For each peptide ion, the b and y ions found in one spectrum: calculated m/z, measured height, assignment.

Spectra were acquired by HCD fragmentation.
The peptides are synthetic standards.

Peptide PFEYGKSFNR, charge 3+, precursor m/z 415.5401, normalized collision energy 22
175.12/0.02[y1+]  245.13/0.11[b2+]  262.13/0.07[y4++]
289.16/0.05[y2+]  326.18/0.02[y5++]  354.69/0.04[y6++]
361.68/0.03[b6++]  374.17/0.09[b3+]  405.20/0.03[b7++]
436.22/0.34[y7++]  436.23/0.34[y3+]  478.73/0.01[b8++]
500.75/0.41[y8++]  523.26/0.36[y4+]  535.75/0.01[b9++]
537.23/0.03[b4+]  574.28/1.00[y9++]  594.26/0.04[b5+]
651.36/0.02[y5+]  708.38/0.05[y6+]  722.35/0.03[b6+]
871.44/0.04[y7+]

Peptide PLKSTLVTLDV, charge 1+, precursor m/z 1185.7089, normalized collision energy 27
211.14/0.13[b2+]  339.24/0.37[b3+]  426.27/0.10[b4+]
527.32/0.10[b5+]  640.40/0.42[b6+]  739.47/1.00[b7+]
840.52/0.27[b8+]  953.60/0.39[b9+]  1068.63/0.12[b10+]

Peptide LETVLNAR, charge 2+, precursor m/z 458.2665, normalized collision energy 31
175.12/0.11[y1+]  243.13/0.36[b2+]  246.16/0.03[y2+]
344.18/0.07[b3+]  360.20/0.10[y3+]  473.28/0.44[y4+]
572.35/0.21[y5+]  673.40/1.00[y6+]  802.44/0.19[y7+]